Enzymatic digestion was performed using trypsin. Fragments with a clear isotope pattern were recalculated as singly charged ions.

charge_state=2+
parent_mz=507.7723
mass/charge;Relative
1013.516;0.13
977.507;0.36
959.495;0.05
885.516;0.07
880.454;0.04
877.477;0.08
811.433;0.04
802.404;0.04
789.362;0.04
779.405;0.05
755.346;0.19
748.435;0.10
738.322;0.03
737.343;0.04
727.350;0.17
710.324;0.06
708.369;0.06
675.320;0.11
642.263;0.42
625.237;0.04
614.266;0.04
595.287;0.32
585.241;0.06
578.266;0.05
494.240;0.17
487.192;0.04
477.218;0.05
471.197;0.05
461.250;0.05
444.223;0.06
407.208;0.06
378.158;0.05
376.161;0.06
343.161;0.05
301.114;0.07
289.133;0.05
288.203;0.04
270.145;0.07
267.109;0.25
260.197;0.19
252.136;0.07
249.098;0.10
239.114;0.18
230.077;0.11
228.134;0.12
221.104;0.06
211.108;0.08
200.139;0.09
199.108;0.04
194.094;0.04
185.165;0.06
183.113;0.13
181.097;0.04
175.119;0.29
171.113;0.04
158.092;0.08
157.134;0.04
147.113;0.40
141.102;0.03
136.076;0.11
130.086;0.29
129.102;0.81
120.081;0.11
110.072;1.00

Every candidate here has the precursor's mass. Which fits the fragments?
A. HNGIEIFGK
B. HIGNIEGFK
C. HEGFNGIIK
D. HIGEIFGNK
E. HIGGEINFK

(C)
Matched fragment ions of the b and y series: 2 for A, 2 for B, 9 for C, 2 for D and 3 for E.

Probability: 0.99
Peak identities: 147.113 y(1) +K, 260.197 y(2) +I, 748.435 y(7), 877.477 y(8) +E, 267.109 b(2) +HE, 471.197 b(4) +GF, 585.241 b(5) +N, 642.263 b(6) +G, 755.346 b(7) +I, 129.102 y(1)-18, 130.086 y(1)-17, 249.098 b(2)-18, 625.237 b(6)-17, 737.343 b(7)-18, 738.322 b(7)-17, 239.114 a(2), 614.266 a(6), 727.350 a(7), 171.113 GI internal, 376.161 GFNG internal, 110.072 immonium H, 120.081 immonium F